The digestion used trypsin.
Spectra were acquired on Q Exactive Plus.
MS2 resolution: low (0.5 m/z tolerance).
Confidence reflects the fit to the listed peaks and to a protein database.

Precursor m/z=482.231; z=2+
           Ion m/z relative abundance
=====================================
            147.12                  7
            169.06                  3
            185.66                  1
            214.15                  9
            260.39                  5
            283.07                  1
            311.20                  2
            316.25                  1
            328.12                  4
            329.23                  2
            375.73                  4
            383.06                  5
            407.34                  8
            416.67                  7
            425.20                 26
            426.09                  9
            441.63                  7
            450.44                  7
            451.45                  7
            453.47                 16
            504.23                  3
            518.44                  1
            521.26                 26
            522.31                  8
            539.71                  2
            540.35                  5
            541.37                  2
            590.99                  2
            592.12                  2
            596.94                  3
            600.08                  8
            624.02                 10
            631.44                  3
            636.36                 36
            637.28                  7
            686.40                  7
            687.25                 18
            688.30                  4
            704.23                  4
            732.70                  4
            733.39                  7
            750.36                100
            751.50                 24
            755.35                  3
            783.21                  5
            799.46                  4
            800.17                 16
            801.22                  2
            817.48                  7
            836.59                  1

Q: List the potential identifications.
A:
* GGVNDNM(ox)IK [0.99]

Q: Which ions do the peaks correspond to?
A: 750.36 y6+, 636.36 y5+, 425.20 b5-H2O+ or y7++, 521.26 y4+, 751.50 y6+ iso1, 687.25 b7-NH3+, 214.15 b3+, 407.34 y3+, 522.31 y4+ iso1, 147.12 y1+, 733.39 y6-NH3+, 637.28 y5+ iso1, 817.48 b8+, 686.40 b7-H2O+, 540.35 b6-NH3+, 688.30 b7-NH3+ iso1, 799.46 b8-H2O+, 375.73 y6++, 328.12 b4+, 704.23 b7+, 504.23 y4-NH3+, 311.20 b4-NH3+, 541.37 b6-NH3+ iso1

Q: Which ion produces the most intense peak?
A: The signal at m/z 750.36 corresponds to y6+, namely the last 6 residues (NDNMIK), charge 1+.

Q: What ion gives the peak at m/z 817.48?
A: The identity of the m/z 817.48 peak is b8+: the first 8 residues (GGVNDNMI), charge 1+.

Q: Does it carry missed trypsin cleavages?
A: Missed sites: 0.

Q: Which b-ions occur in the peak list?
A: b3, b4, b7 and b8.